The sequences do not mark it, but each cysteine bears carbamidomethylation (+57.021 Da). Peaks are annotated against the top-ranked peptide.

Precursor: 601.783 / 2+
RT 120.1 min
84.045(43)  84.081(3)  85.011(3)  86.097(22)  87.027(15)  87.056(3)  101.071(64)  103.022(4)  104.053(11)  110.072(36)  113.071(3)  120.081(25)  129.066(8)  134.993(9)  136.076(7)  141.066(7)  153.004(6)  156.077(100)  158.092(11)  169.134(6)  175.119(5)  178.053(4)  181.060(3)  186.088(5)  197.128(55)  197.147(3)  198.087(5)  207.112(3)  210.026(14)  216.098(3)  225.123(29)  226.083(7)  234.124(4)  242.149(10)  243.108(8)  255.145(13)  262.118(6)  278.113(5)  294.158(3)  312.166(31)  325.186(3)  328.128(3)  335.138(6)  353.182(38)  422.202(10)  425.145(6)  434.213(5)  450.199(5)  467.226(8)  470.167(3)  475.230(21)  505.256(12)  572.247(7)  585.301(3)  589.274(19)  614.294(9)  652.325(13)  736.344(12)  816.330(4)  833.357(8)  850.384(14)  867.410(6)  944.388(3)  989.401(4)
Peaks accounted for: y1+ +H at 156.077, y2+ +V at 255.145, y3+ +G at 312.166, y4+ +Y at 475.230, y5+ +N at 589.274, y6+ +F at 736.344, y7+ +N at 850.384, b2+ +(pyro)-QL at 225.123, b3+ +Q at 353.182, b4+ +N at 467.226, b5+ +F at 614.294, y3-H2O+ at 294.158, y5-NH3+ at 572.247, y7-NH3+ at 833.357, b2-H2O+ at 207.112, b4-NH3+ at 450.199, a1+ at 84.045, a2+ at 197.128, a3+ at 325.186, int NF-CO at 234.124, int LQ at 242.149, int QN at 243.108, int NF at 262.118, int NY at 278.113, int NYG at 335.138, L/I immonium at 86.097, N immonium at 87.056, Q immonium at 101.071, H immonium at 110.072, F immonium at 120.081, Y immonium at 136.076
Putative peptide: (pyro)-QLQNFNYGVH (confident)
PTMs: cyclisation to pyroglutamate on the N-terminus
Molecular formula: C55H75N15O16
Calculated monoisotopic mass: 1201.5516 Da
Bonds covered: 8 of 9
Source protein: Uncharacterized protein (LtaPh_2117000, A0A640KFB9)
Protein positions: 535-544
Protein's organism: Leishmania tarentolae
Precursor neutral mass: 1201.551 Da

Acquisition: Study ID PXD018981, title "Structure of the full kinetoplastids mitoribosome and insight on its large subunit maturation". Species in the dataset: Leishmania tarentolae and Trypanosoma cruzi cruzi. Digestion: trypsin. Mass spectrometer used: Q Exactive.